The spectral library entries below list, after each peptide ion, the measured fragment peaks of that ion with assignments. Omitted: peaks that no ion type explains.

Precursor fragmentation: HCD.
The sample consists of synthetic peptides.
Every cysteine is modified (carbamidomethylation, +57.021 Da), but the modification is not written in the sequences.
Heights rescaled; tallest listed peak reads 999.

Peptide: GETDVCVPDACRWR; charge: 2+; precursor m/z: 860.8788
159.075; 52 [a2]
175.118; 185 [y1]
187.070; 98 [b2]
260.104; 96 [int. VC]
361.195; 80 [y2]
403.144; 138 [b4]
480.729; 166 [y7²⁺]
502.214; 138 [b5]
530.254; 79 [y8²⁺]
601.266; 52 [y9-H2O²⁺]
610.279; 61 [y9²⁺]
659.810; 999 [y10²⁺]
662.243; 54 [b6]
677.332; 46 [y4]
717.318; 52 [y11²⁺]
731.336; 109 [y5-NH3]
748.367; 319 [y5]
761.313; 78 [b7]
767.842; 272 [y12²⁺]
832.379; 48 [y13²⁺]
851.868; 101 [parent-H2O²⁺]
852.381; 140 [parent-NH3²⁺]
942.448; 59 [y7-H2O]
943.419; 468 [y7-NH3]
960.450; 133 [y7]
1042.479; 95 [y8-NH3]
1202.521; 172 [y9-NH3]
1219.539; 64 [y9]
1360.554; 67 [b12]
Match confidence: 0.99

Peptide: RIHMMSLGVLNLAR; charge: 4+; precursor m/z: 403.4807
104.053; 186 [imm(M)]
110.071; 269 [imm(H)]
112.087; 144 [imm(R-NH3)]
158.092; 227 [y1-NH3]
173.129; 148 [int. SL-CO]
175.119; 999 [y1]
183.112; 143 [int. SL-H2O]
200.139; 226 [int. LN-CO]
201.123; 162 [int. SL]
204.132; 82 [b3²⁺]
228.134; 220 [int. LN]
229.131; 184 [y2-NH3]
246.156; 454 [y2]
269.649; 314 [b4²⁺]
335.169; 176 [b5²⁺]
359.240; 390 [y3]
369.680; 614 [b6-H2O²⁺]
378.685; 421 [b6²⁺]
407.251; 575 [b3]
456.257; 431 [y4-NH3]
463.739; 212 [b8²⁺]
473.282; 782 [y4]
538.291; 342 [b4]
569.342; 203 [y5-NH3]
586.368; 172 [y5]
728.364; 140 [a6]
738.355; 235 [b6-H2O]
756.362; 327 [b6]
926.467; 564 [b8]
Match confidence: 0.99